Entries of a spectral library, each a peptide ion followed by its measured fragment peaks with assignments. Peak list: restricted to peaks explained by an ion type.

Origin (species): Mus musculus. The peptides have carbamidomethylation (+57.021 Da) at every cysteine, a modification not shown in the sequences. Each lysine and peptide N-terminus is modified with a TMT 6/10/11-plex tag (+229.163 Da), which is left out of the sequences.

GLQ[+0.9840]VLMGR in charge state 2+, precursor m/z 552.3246
  112.087 / 9 R-NH3 immonium
  158.093 / 18 y1-NH3
  175.120 / 57 y1
  215.114 / 11 y2-NH3
  230.171 / 66 cleaved tag
  232.141 / 10 y2
  287.192 / 20 b1
  372.282 / 17 a2
  400.277 / 20 b2
  501.325 / 18 a3
  529.320 / 100 b3
  558.303 / 8 y5-NH3
  575.332 / 43 y5
  704.376 / 6 y6
  844.515 / 7 a6
  872.511 / 10 b6
Estimated confidence: 99%

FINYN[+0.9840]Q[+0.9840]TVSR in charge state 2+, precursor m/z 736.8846
  112.087 / 6 R-NH3 immonium
  120.081 / 14 F immonium
  136.076 / 19 Y immonium
  158.093 / 14 y1-NH3
  173.129 / 5 internal TV-CO
  175.119 / 35 y1
  201.124 / 4 internal TV
  213.088 / 7 internal Q[+0.9840]T-H2O
  228.135 / 9 internal IN
  230.171 / 100 cleaved tag
  231.098 / 4 internal Q[+0.9840]T
  245.077 / 6 internal N[+0.9840]Q[+0.9840]
  245.125 / 19 y2-NH3
  250.119 / 6 internal NY-CO
  262.151 / 9 y2
  278.114 / 8 internal NY
  279.098 / 6 internal YN[+0.9840]
  328.115 / 6 internal N[+0.9840]Q[+0.9840]T-H2O
  344.194 / 4 y3-NH3
  346.125 / 4 internal N[+0.9840]Q[+0.9840]T
  349.244 / 28 a1
  361.220 / 5 y3
  377.239 / 45 b1
  393.141 / 5 internal NYN[+0.9840]
  462.268 / 18 y4
  462.328 / 7 a2
  490.323 / 21 b2
  573.300 / 9 y5-H2O
  591.311 / 46 y5
  604.367 / 29 b3
  706.337 / 5 y6
  739.435 / 5 a4
  767.430 / 8 b4
  869.401 / 6 y7
  882.458 / 32 b5
  966.418 / 5 y8-NH3
  983.443 / 9 y8
  983.508 / 4 a6
  1011.500 / 15 b6
  1084.556 / 4 a7
  1094.538 / 6 b7-H2O
  1096.531 / 13 y9
  1112.549 / 6 b7
Estimated confidence: 99%

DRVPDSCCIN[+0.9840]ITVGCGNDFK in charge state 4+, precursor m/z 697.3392
  120.081 / 6 F immonium
  133.044 / 11 C(cam) immonium
  173.129 / 3 internal TV-CO
  190.065 / 2 internal GC-CO
  201.124 / 6 internal TV
  218.060 / 5 internal GC
  229.119 / 2 internal IN[+0.9840]
  230.171 / 18 cleaved tag
  312.156 / 3 internal VPD
  345.198 / 3 b1
  376.277 / 36 y1
  389.149 / 3 internal CIN[+0.9840]
  406.728 / 15 b5(2+)
  450.244 / 2 b6(2+)
  501.300 / 3 b2
  523.346 / 34 y2
  530.260 / 7 b7(2+)
  583.342 / 5 b3-NH3
  600.368 / 2 b3
  610.275 / 21 b8(2+)
  620.362 / 2 y3-H2O
  638.373 / 12 y3
  666.818 / 8 b9(2+)
  715.326 / 3 b10-H2O(2+)
  724.331 / 100 b10(2+)
  735.389 / 2 y4-NH3
  752.417 / 5 y4
  780.874 / 8 b11(2+)
  792.412 / 5 y5-NH3
  795.423 / 2 b5-NH3
  809.439 / 10 y5
  812.448 / 6 b5
  822.392 / 17 b12-H2O(2+)
  831.397 / 5 b12(2+)
  969.465 / 2 y6
  1009.464 / 4 y7-NH3
  1026.491 / 7 y7
  1219.545 / 2 b8
  1447.655 / 6 b10
Estimated confidence: 99%

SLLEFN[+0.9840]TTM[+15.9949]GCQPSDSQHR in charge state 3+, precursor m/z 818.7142
  110.072 / 26 H immonium
  120.081 / 39 F immonium
  133.043 / 27 C(cam) immonium
  158.093 / 8 y1-NH3
  167.082 / 11 internal PS-H2O
  175.120 / 37 y1
  185.093 / 12 internal PS
  215.140 / 10 internal LE-CO
  226.119 / 15 internal QP
  230.171 / 59 cleaved tag
  243.135 / 7 internal LE
  263.103 / 9 internal FN[+0.9840]
  282.109 / 10 internal PSD-H2O
  295.152 / 11 y2-NH3
  300.120 / 8 internal PSD
  312.179 / 11 y2
  317.203 / 20 b1
  402.292 / 9 a2
  430.287 / 39 b2
  527.270 / 49 y4
  543.372 / 49 b3
  642.296 / 8 y5
  644.419 / 12 a4
  672.415 / 100 b4
  729.330 / 14 y6
  808.371 / 7 y7-H2O
  809.356 / 9 y7-NH3
  826.383 / 65 y7
  934.511 / 53 b6
  937.416 / 13 y8-NH3
  954.440 / 7 y8
  1017.549 / 10 b7-H2O
  1035.558 / 9 b7
  1118.600 / 7 b8-H2O
  1171.493 / 11 y10
Estimated confidence: 99%

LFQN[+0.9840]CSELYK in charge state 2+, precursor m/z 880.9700
  120.081 / 7 F immonium
  133.044 / 2 C(cam) immonium
  136.076 / 5 Y immonium
  217.083 / 2 internal SE
  230.171 / 100 cleaved tag
  244.094 / 2 internal QN[+0.9840]
  248.071 / 2 internal CS
  276.066 / 2 internal N[+0.9840]C
  276.135 / 4 internal FQ
  315.260 / 26 a1
  343.255 / 36 b1
  359.103 / 2 internal CSE-H2O
  376.277 / 26 y1
  377.114 / 3 internal CSE
  391.163 / 4 internal FQN[+0.9840]
  462.329 / 7 a2
  490.324 / 18 b2
  492.141 / 2 internal N[+0.9840]CSE
  539.341 / 20 y2
  590.389 / 4 a3
  618.383 / 9 b3
  652.425 / 12 y3
  733.411 / 25 b4
  781.469 / 5 y4
  865.447 / 5 a5
  868.501 / 6 y5
  893.442 / 6 b5
  952.480 / 4 a6
  962.464 / 2 b6-H2O
  980.475 / 7 b6
  1028.533 / 9 y6
  1081.523 / 10 a7
  1091.507 / 3 b7-H2O
  1092.496 / 2 b7-NH3
  1109.518 / 18 b7
  1143.559 / 5 y7
  1194.608 / 3 a8
  1222.603 / 6 b8
  1254.594 / 2 y8-NH3
  1271.618 / 2 y8
  1385.666 / 2 b9
  1418.687 / 3 y9
Estimated confidence: 99%